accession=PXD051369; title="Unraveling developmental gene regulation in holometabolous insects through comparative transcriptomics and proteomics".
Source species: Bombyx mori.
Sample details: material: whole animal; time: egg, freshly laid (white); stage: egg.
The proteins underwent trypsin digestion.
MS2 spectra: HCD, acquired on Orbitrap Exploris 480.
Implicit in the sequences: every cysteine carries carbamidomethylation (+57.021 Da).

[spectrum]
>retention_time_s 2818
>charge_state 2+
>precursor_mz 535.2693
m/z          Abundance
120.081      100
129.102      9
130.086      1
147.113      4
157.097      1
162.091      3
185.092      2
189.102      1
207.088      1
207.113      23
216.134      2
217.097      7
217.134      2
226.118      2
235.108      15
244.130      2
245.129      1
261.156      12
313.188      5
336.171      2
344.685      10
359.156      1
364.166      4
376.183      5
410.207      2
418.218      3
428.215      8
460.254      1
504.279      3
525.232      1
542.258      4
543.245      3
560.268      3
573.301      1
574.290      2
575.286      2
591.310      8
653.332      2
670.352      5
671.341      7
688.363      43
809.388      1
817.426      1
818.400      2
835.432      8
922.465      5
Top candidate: FSFPSKDNK (secure)
Modifications: none | Theoretical neutral mass: 1068.5240 Da | Mass error: +0.0 ppm | Bond coverage: 8 of 8 | Neutral mass: 1068.524 Da | Stretches of unproven order: none
Peaks accounted for: imm(F) = 120.08, y1-H2O = 129.10, y1-NH3 = 130.09, y1 = 147.11, int(PS-CO) = 157.10, int(PS) = 185.09, a2 = 207.11, int(SK) = 216.13, b2-H2O = 217.10, int(FP-CO) = 217.13, b2 = 235.11, y2-NH3 = 244.13, int(FP) = 245.13, y2 = 261.16, int(PSK) = 313.19, y6-NH3^2+ = 336.17, y6^2+ = 344.69, y3-NH3 = 359.16, b3-H2O = 364.17, y3 = 376.18, y7^2+ = 418.22, int(PSKD) = 428.22, int(FPSK) = 460.25, y4 = 504.28, int(PSKDN) = 542.26, y5-H2O = 573.30, y5 = 591.31, y6-H2O = 670.35, y6-NH3 = 671.34, y6 = 688.36, b7 = 809.39, y7-H2O = 817.43, y7-NH3 = 818.40, y7 = 835.43, y8 = 922.47